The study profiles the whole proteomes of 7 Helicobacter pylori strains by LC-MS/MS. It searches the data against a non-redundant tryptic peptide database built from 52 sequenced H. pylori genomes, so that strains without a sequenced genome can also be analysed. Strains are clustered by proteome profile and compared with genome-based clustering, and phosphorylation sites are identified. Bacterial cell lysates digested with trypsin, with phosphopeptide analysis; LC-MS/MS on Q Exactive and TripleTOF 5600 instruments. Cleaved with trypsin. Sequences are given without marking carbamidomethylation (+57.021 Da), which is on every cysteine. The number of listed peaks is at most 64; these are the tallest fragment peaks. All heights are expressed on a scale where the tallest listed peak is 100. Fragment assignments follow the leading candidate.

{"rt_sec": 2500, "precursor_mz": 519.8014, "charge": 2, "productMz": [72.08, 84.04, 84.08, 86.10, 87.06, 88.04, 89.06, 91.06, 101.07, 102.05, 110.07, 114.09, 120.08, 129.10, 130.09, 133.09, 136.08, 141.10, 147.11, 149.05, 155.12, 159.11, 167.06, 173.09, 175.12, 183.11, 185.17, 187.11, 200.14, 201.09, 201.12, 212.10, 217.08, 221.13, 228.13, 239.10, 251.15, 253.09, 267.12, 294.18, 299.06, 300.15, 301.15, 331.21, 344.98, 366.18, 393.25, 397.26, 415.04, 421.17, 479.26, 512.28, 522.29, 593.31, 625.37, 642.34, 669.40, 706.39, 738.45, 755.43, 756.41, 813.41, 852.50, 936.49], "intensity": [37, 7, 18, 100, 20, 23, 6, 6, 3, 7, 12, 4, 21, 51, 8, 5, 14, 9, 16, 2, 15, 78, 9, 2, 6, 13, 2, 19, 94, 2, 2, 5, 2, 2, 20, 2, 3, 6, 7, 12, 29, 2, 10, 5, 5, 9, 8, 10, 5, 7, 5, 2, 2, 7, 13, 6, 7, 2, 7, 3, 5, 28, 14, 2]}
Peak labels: 72.08: imm. V, 84.08: imm. K-NH3, 86.10: imm. L/I, 87.06: imm. N, 88.04: imm. D, 110.07: imm. H, 129.10: y1-H2O, 130.09: y1-NH3, 147.11: y1, 159.11: a2, 187.11: b2, 301.15: b3, 366.18: int LDH, 397.26: y3, 479.26: int ILDH, 512.28: y4, 625.37: y5, 642.34: b6, 738.45: y6, 852.50: y7
Shortlist:
#1 SVNILDHIK	near certain, 99%
Mass error: +1.3 ppm | Bonds covered: 6 of 8 | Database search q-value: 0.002 | Protein: Ribosome-recycling factor (frr, P56398) | Protein's organism: Helicobacter pylori | Observed mass: 1037.588 Da | Specificity: one end was not made by the enzyme